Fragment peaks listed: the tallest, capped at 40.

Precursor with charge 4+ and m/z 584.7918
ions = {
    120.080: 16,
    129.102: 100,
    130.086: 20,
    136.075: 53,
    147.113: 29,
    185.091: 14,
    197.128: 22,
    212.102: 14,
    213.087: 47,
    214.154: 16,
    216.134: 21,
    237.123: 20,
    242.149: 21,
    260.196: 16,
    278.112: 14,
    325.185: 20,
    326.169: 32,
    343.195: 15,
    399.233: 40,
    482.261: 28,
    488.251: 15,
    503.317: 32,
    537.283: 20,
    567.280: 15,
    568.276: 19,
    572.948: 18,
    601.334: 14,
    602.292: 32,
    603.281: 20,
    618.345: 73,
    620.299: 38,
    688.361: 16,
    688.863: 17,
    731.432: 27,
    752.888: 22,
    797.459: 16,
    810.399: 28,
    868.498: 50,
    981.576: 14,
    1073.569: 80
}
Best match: QLTYNPDESSKPNMIDAATLK (0.99)
Formula: C100H162N26O36S | Theoretical neutral mass: 2335.1366 Da | Explained intensity: 79% | Bond coverage: 13 of 20 | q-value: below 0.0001 | Protein's organism: Homo sapiens | Observed mass: 2335.138 Da | Termini: one end was not made by the enzyme | Order not shown by the fragments: Q1-L2, Y4-N5, P12-M14, A17-T19
Marked peaks: 147.11 [y1], 260.20 [y2], 503.32 [y5], 618.35 [y6], 731.43 [y7], 1073.57 [y10], 537.28 [y10++], 601.33 [y11++], 688.36 [y13++], 752.89 [y14++], 810.40 [y15++], 572.95 [y16+++], 242.15 [b2], 343.20 [b3], 620.30 [b5], 129.10 [y1-H2O], 130.09 [y1-NH3], 325.19 [b3-H2O], 326.17 [b3-NH3], 488.25 [b4-H2O], 602.29 [b5-H2O], 603.28 [b5-NH3], 214.15 [a2], 185.09 [int(PD-CO)], 212.10 [int(NP)], 213.09 [int(PD)], 216.13 [int(SK)], 278.11 [int(YN)], 136.08 [immonium Y], 688.86 [y13++ iso1]

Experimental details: The analysed material came from Homo sapiens. Experimental condition: material: L-PRF conditioned medium; extract: conditioned medium, 3 kDa ultrafiltration. Digestion was done with trypsin. The mass spectrometer used was LTQ Orbitrap Elite, with HCD as the fragmentation method.